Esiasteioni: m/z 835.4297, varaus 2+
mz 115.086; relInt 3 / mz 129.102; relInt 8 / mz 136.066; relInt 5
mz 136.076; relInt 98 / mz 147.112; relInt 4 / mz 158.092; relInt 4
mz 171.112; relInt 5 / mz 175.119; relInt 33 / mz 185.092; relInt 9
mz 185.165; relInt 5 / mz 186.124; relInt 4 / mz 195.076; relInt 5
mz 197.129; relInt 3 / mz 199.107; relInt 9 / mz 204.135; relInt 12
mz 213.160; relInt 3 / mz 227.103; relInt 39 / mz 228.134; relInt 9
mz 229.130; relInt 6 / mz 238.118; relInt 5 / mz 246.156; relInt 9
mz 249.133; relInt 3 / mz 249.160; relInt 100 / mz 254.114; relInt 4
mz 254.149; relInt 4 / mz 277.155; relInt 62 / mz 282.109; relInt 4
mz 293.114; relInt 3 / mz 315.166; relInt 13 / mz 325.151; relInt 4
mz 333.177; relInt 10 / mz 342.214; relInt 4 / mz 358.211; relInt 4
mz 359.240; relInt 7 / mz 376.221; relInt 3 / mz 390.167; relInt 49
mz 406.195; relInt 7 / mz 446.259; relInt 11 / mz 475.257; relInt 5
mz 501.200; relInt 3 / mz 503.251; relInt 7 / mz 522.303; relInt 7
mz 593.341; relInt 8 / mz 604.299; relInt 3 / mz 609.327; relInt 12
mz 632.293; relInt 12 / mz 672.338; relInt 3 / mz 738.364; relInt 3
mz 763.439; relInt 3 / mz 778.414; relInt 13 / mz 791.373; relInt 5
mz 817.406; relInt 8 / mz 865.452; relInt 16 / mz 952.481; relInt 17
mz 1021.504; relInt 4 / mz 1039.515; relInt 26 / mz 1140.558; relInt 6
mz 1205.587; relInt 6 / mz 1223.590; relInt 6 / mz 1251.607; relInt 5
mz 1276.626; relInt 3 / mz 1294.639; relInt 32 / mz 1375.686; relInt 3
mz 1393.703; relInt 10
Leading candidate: YLVAT[-18.0106]TSSSGQAYIAR, 0.85
Modifications: dehydration on T5 | Chemical formula: C74H116N20O24 | Monoisotopic mass: 1668.8471 Da | Intensity explained: 64% | Bonds covered: 13 of 15 | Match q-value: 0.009 | Neutral mass: 1668.845 Da | Order not shown by the fragments: Y1-L2, G10-Q11
Fragment assignments: y1 (175.119) | y2 (246.156) | y3 (359.240) | y4 (522.303) | y5 (593.341) | y7 (778.414) | y8 (865.452) | y9 (952.481) | y10 (1039.515) | y11 (1140.558) | y12 (1223.590) | y13 (1294.639) | y14 (1393.703) | b2 (277.155) | b3 (376.221) | y1-17 (158.092) | y2-17 (229.130) | y3-17 (342.214) | y10-18 (1021.504) | y12-18 (1205.587) | y13-18 (1276.626) | y14-18 (1375.686) | b3-18 (358.211) | a2 (249.160) | internal VA (171.112) | internal T[-18.0106]T (185.092) | internal LV-28 (185.165) | internal LV (213.160) | internal VAT[-18.0106] (254.149) | imm Y (136.076)

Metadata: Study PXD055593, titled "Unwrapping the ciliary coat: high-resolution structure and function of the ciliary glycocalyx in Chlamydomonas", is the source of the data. The sample was obtained from Chlamydomonas reinhardtii. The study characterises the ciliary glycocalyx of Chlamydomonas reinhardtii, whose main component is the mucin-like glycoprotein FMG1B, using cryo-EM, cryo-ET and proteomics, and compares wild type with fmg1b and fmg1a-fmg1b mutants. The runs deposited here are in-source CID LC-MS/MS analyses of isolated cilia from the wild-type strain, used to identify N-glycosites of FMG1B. Isolated cilia lysed in Tris/SDS buffer with sonication, 60 µg protein digested with trypsin and desalted; nano-LC on a 50 cm C18 column, Q Exactive HF, in-source collision-induced dissociation MS/MS for N-glycopeptide identification. Sample conditions: strain: M32; genotype: wild type; material: isolated cilia. Proteins were digested with trypsin. Peptides were fragmented with HCD and the spectra were recorded on Q Exactive HF.